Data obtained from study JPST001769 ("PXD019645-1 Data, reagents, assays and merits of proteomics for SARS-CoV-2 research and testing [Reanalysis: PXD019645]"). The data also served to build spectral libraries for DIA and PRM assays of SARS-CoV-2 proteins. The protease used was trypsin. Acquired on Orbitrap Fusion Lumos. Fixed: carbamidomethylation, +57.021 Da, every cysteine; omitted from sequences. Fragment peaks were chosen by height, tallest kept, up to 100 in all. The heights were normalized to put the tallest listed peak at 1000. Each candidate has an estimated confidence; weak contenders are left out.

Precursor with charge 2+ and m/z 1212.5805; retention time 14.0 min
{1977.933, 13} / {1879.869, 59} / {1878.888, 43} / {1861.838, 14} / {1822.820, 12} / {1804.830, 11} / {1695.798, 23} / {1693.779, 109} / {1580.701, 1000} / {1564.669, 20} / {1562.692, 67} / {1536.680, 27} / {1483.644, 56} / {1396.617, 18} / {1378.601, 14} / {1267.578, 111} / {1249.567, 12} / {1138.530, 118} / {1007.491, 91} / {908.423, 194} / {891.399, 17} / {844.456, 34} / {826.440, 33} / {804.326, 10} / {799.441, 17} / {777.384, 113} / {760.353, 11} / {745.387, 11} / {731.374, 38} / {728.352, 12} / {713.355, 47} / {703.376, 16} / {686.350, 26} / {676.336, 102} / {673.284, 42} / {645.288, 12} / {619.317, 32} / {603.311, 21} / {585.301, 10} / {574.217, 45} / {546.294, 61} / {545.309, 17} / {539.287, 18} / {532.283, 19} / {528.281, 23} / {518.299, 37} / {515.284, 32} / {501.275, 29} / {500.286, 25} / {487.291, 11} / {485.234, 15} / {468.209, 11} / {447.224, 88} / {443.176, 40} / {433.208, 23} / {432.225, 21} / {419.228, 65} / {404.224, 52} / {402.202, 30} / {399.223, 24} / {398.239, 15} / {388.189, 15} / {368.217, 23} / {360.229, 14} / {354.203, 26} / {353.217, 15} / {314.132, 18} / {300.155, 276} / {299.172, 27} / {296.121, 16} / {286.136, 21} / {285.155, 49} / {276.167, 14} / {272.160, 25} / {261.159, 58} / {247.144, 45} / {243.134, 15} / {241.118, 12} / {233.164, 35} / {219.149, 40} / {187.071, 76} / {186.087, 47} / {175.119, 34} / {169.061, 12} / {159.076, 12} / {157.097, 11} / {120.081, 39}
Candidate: GELFVGQLPSEEMVMTGSQGATR 99%
Chemical formula: C102H166N28O36S2
Monoisotopic mass: 2423.1461 Da
Mass error: +0.1 ppm
Bonds covered: 20 of 22
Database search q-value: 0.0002
Measured neutral mass: 2423.146 Da
Order taken from the database: G1-E2, G20-A21
Identified fragments:
- 1580.701: y15
- 300.155: b3
- 908.423: y9
- 1138.530: y11
- 777.384: y8
- 1267.578: y12
- 1693.779: y16
- 676.336: y7
- 1007.491: y10
- 447.224: b4
- 187.071: b2
- 1562.692: y15-H2O
- 419.228: a4
- 546.294: b5
- 261.159: LF internal
- 1483.644: y14
- 404.224: y4
- 285.155: VGQ internal
- 186.087: GQ internal
- 713.355: b7-H2O
- 574.217: PSEEM internal
- 247.144: FV internal
- 673.284: PSEEMV internal
- 219.149: FV-CO internal
- 443.176: PSEE internal
- 120.081: imm. F
- 731.374: b7
- 518.299: a5
- 233.164: LF-CO internal
- 175.119: y1
- 844.456: b8
- 826.440: b8-H2O
- 619.317: y6
- 299.172: GQL internal
- 272.160: a3
- 528.281: b5-H2O
- 432.225: FVGQ internal
- 603.311: b6
- 532.283: y5
- 314.132: PSE internal
- 1396.617: y13
- 891.399: y9-NH3
- 296.121: PSE-H2O internal
- 703.376: a7
- 398.239: VGQL internal
- 243.134: EL internal
- 1378.601: y13-H2O
- 1861.838: y18-NH3
- 276.167: y2
- 360.229: LFV internal
- 1977.933: y19
- 1249.567: y12-H2O
- 159.076: a2
- 169.061: b2-H2O
- 1804.830: y17-NH3
- 760.353: y8-NH3
- 157.097: VG internal
- 585.301: b6-H2O